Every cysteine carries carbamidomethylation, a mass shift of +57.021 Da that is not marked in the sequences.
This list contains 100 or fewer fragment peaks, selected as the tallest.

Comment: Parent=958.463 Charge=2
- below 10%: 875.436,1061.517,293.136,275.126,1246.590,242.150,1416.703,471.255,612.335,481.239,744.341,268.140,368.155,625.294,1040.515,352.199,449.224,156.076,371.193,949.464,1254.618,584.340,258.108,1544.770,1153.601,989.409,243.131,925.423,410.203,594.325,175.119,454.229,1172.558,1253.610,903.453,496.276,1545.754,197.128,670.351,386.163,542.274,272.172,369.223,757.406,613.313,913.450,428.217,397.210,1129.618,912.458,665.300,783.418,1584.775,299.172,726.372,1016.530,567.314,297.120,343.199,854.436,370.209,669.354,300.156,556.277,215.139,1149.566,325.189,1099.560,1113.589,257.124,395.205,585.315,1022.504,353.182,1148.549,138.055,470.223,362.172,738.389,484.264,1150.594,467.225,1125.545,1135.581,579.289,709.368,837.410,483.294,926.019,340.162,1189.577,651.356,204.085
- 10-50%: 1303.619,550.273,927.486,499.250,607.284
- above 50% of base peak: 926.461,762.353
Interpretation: GALEGALGGQWIPDTGVHH isolated at M+1
ID confidence: 90%
Mods: none; Molecular formula: C85H127N25O26; Calculated mass: 1913.9384 Da; Protein: Uncharacterized protein (PSYICH_LOCUS2887, A0A9P0G8D1); Position in protein: 155-173; Species: Psylliodes chrysocephalus; Neutral mass: 1914.911 Da (M+1 peak)
Assignments:
156.076  y1
215.139  LE-CO internal
242.150  b3
243.131  LE internal
258.108  EGA internal
275.126  y2-H2O
293.136  y2
299.172  GALG internal
300.156  LEG internal
343.199  a4
353.182  b4-H2O
371.193  b4
395.205  TGVH internal
410.203  b5-H2O
428.217  b5
449.224  y4
470.223  PDTGV internal
471.255  a6
481.239  b6-H2O
499.250  b6
550.273  y5
584.340  a7
594.325  b7-H2O
607.284  PDTGVH internal
612.335  b7
665.300  y6
669.354  b8
670.351  b8 isotope
726.372  b9
744.341  y7-H2O
762.353  y7
837.410  y16++
854.436  b10
875.436  y8
949.464  prec-NH3++
1022.504  b11-H2O
1040.515  b11
1061.517  y9
1135.581  b12-H2O
1153.601  b12
1172.558  y10-NH3
1189.577  y10
1246.590  y11
1303.619  y12
1416.703  y13
1544.770  y15

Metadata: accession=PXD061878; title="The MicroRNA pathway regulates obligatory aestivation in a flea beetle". The sample was prepared from Psylliodes chrysocephalus. Conditions of this sample: material: whole body, adult females (pool of 4). Cleavage enzyme: trypsin. MS/MS on Q Exactive, fragmentation by HCD.